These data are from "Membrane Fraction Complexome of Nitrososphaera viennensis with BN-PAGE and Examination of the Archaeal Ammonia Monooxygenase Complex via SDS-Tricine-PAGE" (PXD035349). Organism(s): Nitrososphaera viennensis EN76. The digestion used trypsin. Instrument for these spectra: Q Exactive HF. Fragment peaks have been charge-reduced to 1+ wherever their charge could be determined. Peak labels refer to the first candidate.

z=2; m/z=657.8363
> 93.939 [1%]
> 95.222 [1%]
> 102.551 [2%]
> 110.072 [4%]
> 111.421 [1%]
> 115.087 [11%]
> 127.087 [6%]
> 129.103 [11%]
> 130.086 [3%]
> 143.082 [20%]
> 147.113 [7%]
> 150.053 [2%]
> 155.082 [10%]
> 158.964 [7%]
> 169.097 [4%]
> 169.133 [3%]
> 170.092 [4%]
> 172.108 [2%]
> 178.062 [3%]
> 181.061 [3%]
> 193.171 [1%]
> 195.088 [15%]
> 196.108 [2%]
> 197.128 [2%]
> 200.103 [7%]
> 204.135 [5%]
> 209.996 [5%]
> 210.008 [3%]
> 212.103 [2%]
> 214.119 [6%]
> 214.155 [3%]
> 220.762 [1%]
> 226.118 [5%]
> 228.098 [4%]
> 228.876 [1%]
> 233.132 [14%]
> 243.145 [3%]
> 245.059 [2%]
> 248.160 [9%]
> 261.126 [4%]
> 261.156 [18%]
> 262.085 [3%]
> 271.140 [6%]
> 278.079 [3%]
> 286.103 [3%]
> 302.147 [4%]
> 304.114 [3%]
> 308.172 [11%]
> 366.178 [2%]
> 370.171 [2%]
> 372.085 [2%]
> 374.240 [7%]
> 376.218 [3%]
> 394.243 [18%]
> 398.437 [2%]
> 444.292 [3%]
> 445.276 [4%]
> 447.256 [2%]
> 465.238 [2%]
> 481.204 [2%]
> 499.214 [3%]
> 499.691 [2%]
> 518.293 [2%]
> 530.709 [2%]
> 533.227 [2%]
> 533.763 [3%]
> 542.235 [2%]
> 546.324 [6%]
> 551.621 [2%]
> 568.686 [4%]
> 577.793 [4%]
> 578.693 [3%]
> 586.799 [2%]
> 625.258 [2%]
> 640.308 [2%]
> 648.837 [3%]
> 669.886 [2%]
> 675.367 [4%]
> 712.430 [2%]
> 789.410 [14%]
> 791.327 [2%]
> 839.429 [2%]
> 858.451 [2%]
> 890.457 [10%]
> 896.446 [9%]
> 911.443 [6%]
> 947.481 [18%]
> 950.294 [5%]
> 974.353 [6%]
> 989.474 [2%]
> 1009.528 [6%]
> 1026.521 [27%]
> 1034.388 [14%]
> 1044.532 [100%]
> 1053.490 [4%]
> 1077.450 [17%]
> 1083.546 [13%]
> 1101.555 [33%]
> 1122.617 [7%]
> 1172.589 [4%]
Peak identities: 147.113 [y1], 204.135 [y2], 261.156 [y3], 374.240 [y4], 445.276 [y5], 546.324 [y6], 675.367 [y7], 789.410 [y8], 890.457 [y9], 947.481 [y10], 1044.532 [y11], 1101.555 [y12], 1172.589 [y13], 586.799 [y13++], 143.082 [b2], 214.119 [b3], 271.140 [b4], 640.308 [b8], 129.103 [y1-H2O], 130.086 [y1-NH3], 243.145 [y3-H2O], 465.238 [y10-H2O++], 1026.521 [y11-H2O], 1083.546 [y12-H2O], 577.793 [y13-H2O++], 196.108 [b3-H2O], 115.087 [a2], 127.087 [int GP-CO], 155.082 [int GP], 200.103 [int AAG], 212.103 [int GPG], 226.118 [int AGP], 370.171 [int PGTN], 499.214 [int PGTNE]
Best match: AAAGPGTNETALGGK (confidence 99%)
Modified residues: none; Precursor error: +0.4 ppm; Share of listed intensity explained: 58%; Backbone bonds with an ion: 13 of 14; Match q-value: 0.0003; Organism: Nitrososphaera viennensis; Precursor neutral mass: 1313.658 Da; Order not fixed by the main ion series: none